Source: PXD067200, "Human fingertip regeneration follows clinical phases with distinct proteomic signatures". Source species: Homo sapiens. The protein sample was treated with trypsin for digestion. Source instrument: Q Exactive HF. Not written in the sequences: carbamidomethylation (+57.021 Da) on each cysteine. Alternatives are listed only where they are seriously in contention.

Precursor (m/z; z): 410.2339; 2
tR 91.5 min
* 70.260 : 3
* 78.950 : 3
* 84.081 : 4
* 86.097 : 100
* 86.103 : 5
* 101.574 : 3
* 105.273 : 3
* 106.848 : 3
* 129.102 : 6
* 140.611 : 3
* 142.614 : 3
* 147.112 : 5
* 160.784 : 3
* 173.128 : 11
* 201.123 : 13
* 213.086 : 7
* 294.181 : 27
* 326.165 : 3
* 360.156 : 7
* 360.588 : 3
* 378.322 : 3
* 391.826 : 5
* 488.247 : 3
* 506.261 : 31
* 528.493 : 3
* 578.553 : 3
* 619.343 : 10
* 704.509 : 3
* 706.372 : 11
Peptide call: LSLPDFK
Posterior probability: 99%
Lower-ranked matches: none
Chemical formula: C39H62N8O11
Bond coverage: 5 of 6
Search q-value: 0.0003
From protein: Apolipoprotein B-100 (APOB, P04114)
Taxon: Homo sapiens
Measured neutral mass: 818.453 Da
Fragment annotation: imm L/I (86.097), y4 (506.261), y2 (294.181), b2 (201.123), a2 (173.128), y6 (706.372), y5 (619.343), int(PDF) (360.156), int(PD) (213.086), y1-H2O (129.102), y1 (147.112), imm K-NH3 (84.081), y4-H2O (488.247)